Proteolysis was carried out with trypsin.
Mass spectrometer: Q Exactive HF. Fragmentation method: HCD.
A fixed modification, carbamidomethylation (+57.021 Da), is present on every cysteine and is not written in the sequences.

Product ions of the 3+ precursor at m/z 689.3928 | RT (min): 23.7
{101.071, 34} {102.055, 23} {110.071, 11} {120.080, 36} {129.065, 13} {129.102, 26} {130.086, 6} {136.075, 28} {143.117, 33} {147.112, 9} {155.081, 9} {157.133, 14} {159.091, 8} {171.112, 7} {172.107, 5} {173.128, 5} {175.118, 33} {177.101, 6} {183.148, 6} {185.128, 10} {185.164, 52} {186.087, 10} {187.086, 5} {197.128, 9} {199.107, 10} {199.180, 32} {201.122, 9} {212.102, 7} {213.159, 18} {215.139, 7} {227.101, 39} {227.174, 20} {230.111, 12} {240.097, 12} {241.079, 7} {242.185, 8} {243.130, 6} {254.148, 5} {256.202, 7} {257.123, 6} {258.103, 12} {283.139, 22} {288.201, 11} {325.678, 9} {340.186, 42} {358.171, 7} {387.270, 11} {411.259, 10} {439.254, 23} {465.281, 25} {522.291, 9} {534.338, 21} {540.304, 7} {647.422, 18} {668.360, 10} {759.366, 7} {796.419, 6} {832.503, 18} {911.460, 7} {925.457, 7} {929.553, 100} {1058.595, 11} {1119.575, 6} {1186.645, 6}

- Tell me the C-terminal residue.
  R (arginine).

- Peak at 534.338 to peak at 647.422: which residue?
  The separation is 113.084, consistent with leucine or isoleucine (L/I) at residue mass 113.084.

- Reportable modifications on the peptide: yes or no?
  No modifications to list.

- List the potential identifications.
  LVPELVTQQEPGQLFVIR
Confidence in the match: almost certain, 99%

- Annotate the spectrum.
  101.071: imm(Q), 102.055: imm(E), 120.080: imm(F), 175.118: y1, 185.164: a2, 213.159: b2, 283.139: int(PGQ), 288.201: y2, 340.186: int(PEL), 358.171: int(TQQ), 387.270: y3, 411.259: a4, 439.254: b4, 465.281: y8(2+), 534.338: y4, 540.304: int(PELVT), 647.422: y5, 668.360: int(PELVTQ), 832.503: y7, 929.553: y8, 1058.595: y9, 1186.645: y10

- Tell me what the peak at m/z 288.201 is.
  The identity of the m/z 288.201 peak is y2: the last 2 residues (IR), charge 1+.